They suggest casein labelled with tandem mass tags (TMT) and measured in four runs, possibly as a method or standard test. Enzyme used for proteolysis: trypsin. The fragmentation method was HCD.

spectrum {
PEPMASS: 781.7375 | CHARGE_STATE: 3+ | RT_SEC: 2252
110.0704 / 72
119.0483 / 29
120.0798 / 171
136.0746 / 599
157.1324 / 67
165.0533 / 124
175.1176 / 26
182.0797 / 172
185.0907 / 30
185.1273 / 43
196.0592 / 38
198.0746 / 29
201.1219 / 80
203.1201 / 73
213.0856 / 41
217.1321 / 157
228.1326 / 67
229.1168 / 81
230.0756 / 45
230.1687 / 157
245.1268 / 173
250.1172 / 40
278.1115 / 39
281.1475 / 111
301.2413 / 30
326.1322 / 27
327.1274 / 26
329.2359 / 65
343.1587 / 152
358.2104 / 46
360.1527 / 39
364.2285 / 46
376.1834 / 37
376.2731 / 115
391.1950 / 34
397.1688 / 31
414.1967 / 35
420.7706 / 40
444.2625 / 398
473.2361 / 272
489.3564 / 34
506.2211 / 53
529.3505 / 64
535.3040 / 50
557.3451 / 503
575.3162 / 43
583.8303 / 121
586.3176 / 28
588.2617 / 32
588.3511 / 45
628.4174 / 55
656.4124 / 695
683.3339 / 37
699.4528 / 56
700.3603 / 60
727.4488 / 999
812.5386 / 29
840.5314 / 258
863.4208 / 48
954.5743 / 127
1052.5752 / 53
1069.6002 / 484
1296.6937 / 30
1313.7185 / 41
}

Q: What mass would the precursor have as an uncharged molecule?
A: 2342.191 Da, found by subtracting 1.00728 from the m/z and multiplying the difference by 3.

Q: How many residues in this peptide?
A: It contains 18 residues.

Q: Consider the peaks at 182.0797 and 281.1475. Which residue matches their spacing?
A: A residue mass of 99.0684, that of valine (V), matches the observed gap of 99.0678.

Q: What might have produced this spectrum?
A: (+229.16)-VDIVAINDPFIDLNYMVY - very high, 99%

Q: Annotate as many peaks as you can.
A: [(120.0798, "imm F"), (136.0746, "imm Y"), (157.1324, "AI-CO internal"), (182.0797, "y1"), (185.0907, "DP-CO internal"), (185.1273, "AI internal"), (201.1219, "DI-CO internal"), (213.0856, "DP internal"), (217.1321, "PF-CO internal"), (228.1326, "IN internal"), (229.1168, "DI internal"), (230.0756, "ND internal"), (230.1687, "cleaved tag"), (245.1268, "PF internal"), (250.1172, "NY-CO internal"), (278.1115, "NY internal"), (281.1475, "y2"), (301.2413, "a1"), (327.1274, "NDP internal"), (329.2359, "b1"), (343.1587, "IND internal"), (358.2104, "PFI internal"), (360.1527, "DPF internal"), (376.1834, "FID internal"), (391.1950, "LNY internal"), (414.1967, "AIND internal"), (444.2625, "b2"), (473.2361, "DPFI internal"), (506.2211, "DLNY internal"), (529.3505, "a3"), (557.3451, "b3"), (586.3176, "PFIDL internal"), (628.4174, "a4"), (656.4124, "b4"), (699.4528, "a5"), (700.3603, "PFIDLN internal"), (727.4488, "b5"), (812.5386, "a6"), (840.5314, "b6"), (954.5743, "b7"), (1052.5752, "b8-NH3"), (1069.6002, "b8"), (1296.6937, "b10-NH3"), (1313.7185, "b10")]

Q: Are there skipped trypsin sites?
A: None present.

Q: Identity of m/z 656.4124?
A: The ion b4 accounts for m/z 656.4124: the first 4 residues (VDIV), charge 1+.

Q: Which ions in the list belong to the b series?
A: b1, b2, b3, b4, b5, b6, b7, b8 and b10.